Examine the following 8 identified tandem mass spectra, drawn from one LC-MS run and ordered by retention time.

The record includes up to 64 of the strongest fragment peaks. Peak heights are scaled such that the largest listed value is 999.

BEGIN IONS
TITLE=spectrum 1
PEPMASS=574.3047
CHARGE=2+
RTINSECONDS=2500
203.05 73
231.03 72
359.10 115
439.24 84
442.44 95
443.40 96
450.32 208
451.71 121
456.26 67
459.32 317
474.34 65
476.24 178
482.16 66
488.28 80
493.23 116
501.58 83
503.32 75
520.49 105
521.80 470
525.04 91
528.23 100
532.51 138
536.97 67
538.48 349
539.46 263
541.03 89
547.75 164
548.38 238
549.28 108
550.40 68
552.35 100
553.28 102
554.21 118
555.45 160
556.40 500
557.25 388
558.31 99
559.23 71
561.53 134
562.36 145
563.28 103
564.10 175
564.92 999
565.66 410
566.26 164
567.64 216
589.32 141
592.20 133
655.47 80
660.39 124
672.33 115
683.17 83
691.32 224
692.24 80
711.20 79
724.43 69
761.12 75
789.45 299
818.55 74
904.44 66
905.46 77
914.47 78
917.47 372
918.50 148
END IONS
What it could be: {"MVQEALELSK": "very strong"}
Modifications: none | Chemical formula: C49H86N12O17S
Annotated peaks: 564.92 = p-H2O(2+), 917.47 = y8, 459.32 = y8(2+), 789.45 = y7, 476.24 = y4, 918.50 = y8 isotope, 589.32 = y5, 660.39 = y6, 672.33 = b6, 359.10 = b3, 488.28 = b4, 655.47 = b6-NH3, 914.47 = b8, 203.05 = a2, 231.03 = b2

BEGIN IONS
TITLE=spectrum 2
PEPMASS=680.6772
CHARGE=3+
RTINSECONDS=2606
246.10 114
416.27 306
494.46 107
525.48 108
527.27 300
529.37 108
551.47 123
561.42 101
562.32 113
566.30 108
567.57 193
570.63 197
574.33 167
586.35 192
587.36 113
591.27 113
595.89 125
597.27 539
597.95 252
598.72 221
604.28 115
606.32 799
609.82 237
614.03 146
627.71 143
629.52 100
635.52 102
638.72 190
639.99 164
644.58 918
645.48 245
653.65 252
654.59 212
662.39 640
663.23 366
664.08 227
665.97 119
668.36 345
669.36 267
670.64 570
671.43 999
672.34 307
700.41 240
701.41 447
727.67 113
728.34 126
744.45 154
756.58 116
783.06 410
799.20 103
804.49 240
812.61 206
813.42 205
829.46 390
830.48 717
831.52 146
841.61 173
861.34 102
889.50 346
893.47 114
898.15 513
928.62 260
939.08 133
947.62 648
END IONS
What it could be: {"AINSAHVEAC[+57.0215]SAENGIGLVK": "very strong"}
Modifications: carbamidomethylation on C10 | Chemical formula: C85H142N26O30S
Annotated peaks: 606.32 = b12(2+), 947.62 = b19(2+), 670.64 = b13(2+), 898.15 = b18(2+), 829.46 = y8, 416.27 = y4, 527.27 = b10(2+), 928.62 = y18(2+), 700.41 = y7, 609.82 = y12(2+), 586.35 = y6, 841.61 = b17(2+), 574.33 = y11(2+), 756.58 = b15(2+), 246.10 = y2, 893.47 = b9, 529.37 = y5, 494.46 = y10(2+)

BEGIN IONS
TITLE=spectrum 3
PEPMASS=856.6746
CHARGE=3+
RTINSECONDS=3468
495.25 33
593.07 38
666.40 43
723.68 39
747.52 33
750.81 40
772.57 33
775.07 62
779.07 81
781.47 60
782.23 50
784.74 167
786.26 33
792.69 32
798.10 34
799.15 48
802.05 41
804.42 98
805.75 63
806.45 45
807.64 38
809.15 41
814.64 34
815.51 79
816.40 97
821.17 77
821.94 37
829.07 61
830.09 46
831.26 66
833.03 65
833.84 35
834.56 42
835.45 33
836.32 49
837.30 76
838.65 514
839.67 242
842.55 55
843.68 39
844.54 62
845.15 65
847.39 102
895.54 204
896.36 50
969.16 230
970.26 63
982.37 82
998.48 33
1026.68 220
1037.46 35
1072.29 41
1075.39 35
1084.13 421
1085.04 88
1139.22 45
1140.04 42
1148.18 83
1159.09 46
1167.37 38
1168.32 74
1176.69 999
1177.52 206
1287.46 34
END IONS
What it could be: {"SEGQDDFLDDDFSKDEDDYANK": "very strong"}
Modifications: none | Chemical formula: C107H150N26O48
Annotated peaks: 1176.69 = y20(2+), 838.65 = y14(2+), 1084.13 = y18(2+), 969.16 = y16(2+) or y8, 1026.68 = y17(2+), 895.54 = y15(2+), 784.74 = y20(3+), 1148.18 = y19(2+), 781.47 = y13(2+), 836.32 = y7-H2O, 666.40 = y11(2+), 1037.46 = b18(2+), 495.25 = y4

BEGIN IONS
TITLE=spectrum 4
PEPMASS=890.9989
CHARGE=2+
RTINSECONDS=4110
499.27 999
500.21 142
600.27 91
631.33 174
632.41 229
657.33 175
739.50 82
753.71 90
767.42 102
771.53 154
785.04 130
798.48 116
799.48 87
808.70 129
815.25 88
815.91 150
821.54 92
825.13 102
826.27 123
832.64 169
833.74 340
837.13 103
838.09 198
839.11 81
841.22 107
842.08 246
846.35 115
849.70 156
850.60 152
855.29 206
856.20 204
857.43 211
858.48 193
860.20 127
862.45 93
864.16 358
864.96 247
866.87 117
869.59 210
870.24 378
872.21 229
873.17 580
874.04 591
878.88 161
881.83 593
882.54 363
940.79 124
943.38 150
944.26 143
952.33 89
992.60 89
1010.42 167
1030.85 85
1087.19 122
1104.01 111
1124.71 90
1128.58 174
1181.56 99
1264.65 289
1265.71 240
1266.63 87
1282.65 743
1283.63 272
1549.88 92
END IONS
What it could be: {"VLLDIVNATANGTPGLGR": "very strong"}
Modifications: none | Chemical formula: C77H133N23O25
Annotated peaks: 499.27 = y5, 1282.65 = b13, 881.83 = p-H2O(2+), 1264.65 = b13-H2O, 1283.63 = b13 isotope, 1265.71 = b13-H2O isotope, 657.33 = y7, 1128.58 = y12, 1010.42 = b10, 943.38 = y10, 500.21 = y5 isotope, 785.04 = y16(2+), 767.42 = b7, 1181.56 = b12, 1549.88 = b16, 600.27 = y6, 1124.71 = b11, 992.60 = b10-H2O, 739.50 = a7

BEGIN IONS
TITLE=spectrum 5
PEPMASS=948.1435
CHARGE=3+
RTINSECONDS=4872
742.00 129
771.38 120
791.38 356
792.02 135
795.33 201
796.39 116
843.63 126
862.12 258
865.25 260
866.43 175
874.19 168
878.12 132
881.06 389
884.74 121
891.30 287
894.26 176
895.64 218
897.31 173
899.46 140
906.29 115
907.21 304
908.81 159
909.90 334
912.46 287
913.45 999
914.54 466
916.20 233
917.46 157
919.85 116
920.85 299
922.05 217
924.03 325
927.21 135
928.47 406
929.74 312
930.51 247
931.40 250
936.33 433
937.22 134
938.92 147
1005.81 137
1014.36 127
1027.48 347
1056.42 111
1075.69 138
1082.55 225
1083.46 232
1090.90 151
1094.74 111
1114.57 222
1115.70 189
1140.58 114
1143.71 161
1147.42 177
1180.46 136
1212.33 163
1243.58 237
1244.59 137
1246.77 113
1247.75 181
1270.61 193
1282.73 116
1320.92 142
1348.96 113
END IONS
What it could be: {"ELSNLEELQTLETVESNPDLAEQLK": "strong"}
Modifications: none | Chemical formula: C121H200N30O48
Annotated peaks: 913.45 = y8, 914.54 = y8 isotope, 928.47 = b8, 791.38 = b14-H2O(2+), 1027.48 = y9, 1243.58 = y11, 1114.57 = y10, 1270.61 = b11, 1115.70 = y10 isotope, 1143.71 = y20(2+), 1244.59 = y11 isotope, 843.63 = y15(2+), 1056.42 = b9

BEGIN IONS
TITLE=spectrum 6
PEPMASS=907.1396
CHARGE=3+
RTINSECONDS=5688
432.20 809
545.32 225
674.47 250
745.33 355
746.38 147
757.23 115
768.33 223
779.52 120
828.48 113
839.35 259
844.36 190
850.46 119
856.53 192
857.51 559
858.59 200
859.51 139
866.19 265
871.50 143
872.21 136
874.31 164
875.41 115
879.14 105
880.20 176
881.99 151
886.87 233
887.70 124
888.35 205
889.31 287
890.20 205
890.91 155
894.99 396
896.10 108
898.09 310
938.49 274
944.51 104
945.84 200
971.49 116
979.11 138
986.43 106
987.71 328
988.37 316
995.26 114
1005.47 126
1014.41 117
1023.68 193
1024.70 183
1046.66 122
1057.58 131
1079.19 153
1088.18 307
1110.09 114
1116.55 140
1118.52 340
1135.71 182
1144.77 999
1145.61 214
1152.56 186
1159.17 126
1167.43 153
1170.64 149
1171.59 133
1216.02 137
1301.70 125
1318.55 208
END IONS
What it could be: {"TALQDAASVSLLMTTTEAAVAELPSTK": "strong"}
Modifications: none | Chemical formula: C116H199N29O43S
Annotated peaks: 1144.77 = b23(2+), 432.20 = y4, 857.51 = b9, 745.33 = y7, 987.71 = b20(2+), 1088.18 = b22(2+), 938.49 = b19(2+), 839.35 = b9-H2O, 674.47 = y6, 545.32 = y5, 888.35 = y17(2+), 858.59 = b9 isotope, 1023.68 = b21(2+), 844.36 = y8, 1152.56 = b12-H2O, 1135.71 = b23-H2O(2+), 1079.19 = b22-H2O(2+), 1170.64 = b12, 746.38 = y7 isotope, 979.11 = b20-H2O(2+), 1171.59 = b12 isotope, 1057.58 = b11, 1301.70 = b13, 986.43 = y10, 944.51 = b10

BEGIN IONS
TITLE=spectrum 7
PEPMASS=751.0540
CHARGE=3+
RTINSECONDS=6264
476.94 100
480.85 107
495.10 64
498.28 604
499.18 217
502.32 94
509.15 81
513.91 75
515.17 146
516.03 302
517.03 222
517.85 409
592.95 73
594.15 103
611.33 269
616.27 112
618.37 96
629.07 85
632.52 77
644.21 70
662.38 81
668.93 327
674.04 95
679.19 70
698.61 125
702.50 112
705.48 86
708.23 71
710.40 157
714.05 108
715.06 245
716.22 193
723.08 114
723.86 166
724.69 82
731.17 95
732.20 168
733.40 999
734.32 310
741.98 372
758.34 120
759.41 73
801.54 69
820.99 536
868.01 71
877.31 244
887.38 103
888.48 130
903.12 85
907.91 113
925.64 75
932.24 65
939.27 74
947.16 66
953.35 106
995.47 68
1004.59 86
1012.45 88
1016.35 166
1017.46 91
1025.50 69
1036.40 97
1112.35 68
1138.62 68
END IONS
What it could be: {"DIVTESDQFSIEEFIPLLR": "strong"}
Modifications: none | Chemical formula: C102H159N23O34
Annotated peaks: 498.28 = y4, 820.99 = b14(2+), 611.33 = y5, 877.31 = b15(2+), 499.18 = y4 isotope, 1016.35 = y8, 888.48 = b8, 758.34 = y6, 887.38 = y7, 618.37 = b11(2+), 1017.46 = y8 isotope, 1012.45 = y17(2+), 759.41 = y6 isotope

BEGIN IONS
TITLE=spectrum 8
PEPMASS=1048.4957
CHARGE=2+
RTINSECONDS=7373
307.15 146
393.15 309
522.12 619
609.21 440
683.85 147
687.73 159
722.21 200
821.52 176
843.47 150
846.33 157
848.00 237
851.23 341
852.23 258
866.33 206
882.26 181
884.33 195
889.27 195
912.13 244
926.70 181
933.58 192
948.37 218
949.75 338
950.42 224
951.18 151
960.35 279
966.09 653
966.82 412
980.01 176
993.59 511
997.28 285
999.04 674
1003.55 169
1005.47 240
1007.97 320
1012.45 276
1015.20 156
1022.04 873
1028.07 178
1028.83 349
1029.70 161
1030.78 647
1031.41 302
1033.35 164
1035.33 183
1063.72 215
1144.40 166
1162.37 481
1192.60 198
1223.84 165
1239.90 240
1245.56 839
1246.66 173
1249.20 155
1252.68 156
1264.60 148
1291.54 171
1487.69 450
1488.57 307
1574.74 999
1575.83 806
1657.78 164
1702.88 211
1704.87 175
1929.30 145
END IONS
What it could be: {"[+42.0106]-SSSAMDAIVELVELSESMR": "very strong"}
Modifications: acetylation on the N-terminus | Chemical formula: C86H146N22O34S2
Annotated peaks: 1574.74 = b15, 1245.56 = b12, 1575.83 = b15 isotope, 522.12 = y4, 1487.69 = b14, 609.21 = y5, 851.23 = y7, 393.15 = y3, 1488.57 = b14 isotope, 1005.47 = a10, 950.42 = y8, 722.21 = y6, 1192.60 = y10, 1704.87 = y15-NH3, 1246.66 = b12 isotope, 1291.54 = y11, 1033.35 = b10

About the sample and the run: Protease: trypsin. Fragmentation method: CID. Fragment masses are of low resolution, good to about 0.5 m/z.